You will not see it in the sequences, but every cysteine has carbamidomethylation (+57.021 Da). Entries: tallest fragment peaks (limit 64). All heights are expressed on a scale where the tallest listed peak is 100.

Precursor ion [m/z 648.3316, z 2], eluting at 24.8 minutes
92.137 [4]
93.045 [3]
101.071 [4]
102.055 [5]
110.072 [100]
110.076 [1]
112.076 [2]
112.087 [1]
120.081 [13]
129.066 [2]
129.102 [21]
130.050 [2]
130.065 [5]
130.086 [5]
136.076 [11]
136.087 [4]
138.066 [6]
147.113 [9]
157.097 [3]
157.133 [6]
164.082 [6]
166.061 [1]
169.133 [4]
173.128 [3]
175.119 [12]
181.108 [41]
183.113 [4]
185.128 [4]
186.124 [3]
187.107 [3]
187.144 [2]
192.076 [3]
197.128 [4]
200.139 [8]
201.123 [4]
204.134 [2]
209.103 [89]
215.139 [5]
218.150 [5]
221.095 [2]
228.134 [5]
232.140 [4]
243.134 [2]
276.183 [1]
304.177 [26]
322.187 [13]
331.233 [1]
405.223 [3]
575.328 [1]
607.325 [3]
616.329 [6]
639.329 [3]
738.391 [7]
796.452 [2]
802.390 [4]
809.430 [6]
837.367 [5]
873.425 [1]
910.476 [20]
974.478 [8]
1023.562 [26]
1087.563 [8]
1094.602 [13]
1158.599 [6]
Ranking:
1) HAITAYFIM(+15.99)GR (prob. 99%)
Molecular formula: C59H90N16O15S
Error: -0.4 ppm
Cleavages seen: 8 of 10
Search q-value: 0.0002
Order not fixed by the main ion series: F7-M9
Explained peaks: imm. H (110.07), imm. R-NH3 (112.09), imm. F (120.08), imm. Y (136.08), int AI-CO (157.13), y1 (175.12), a2 (181.11), int AI (185.13), int IT-CO (187.14), int IT-H2O (197.13), b2 (209.10), int IT (215.14), y2 (232.14), b3-H2O (304.18), b3 (322.19), b4-H2O (405.22), y5-CH4SO (575.33), precursor-CH4SO²⁺ (616.33), y5 (639.33), y6-CH4SO (738.39), y6 (802.39), y7-CH4SO (809.43), y7 (873.43), y8-CH4SO (910.48), y8 (974.48), y9-CH4SO (1023.56), y9 (1087.56), y10-CH4SO (1094.60), y10 (1158.60)

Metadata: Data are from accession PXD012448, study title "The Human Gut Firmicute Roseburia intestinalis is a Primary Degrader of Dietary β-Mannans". Material from Roseburia intestinalis L1-82 was analysed. Mid-exponential cultures; bead-beating lysis, TCA precipitation, SDS-PAGE cut into five slices, in-gel tryptic digestion, C18 ZipTip desalting; nanoLC-MS/MS on Q Exactive; MaxQuant label-free quantification. Conditions of this sample: strain: L1-82; genome: PRJNA30005; medium: YCFA with 0.5% acetylated galactoglucomannan; time: mid-exponential phase. Proteolysis: trypsin. Recorded with HCD fragmentation (instrument: Q Exactive).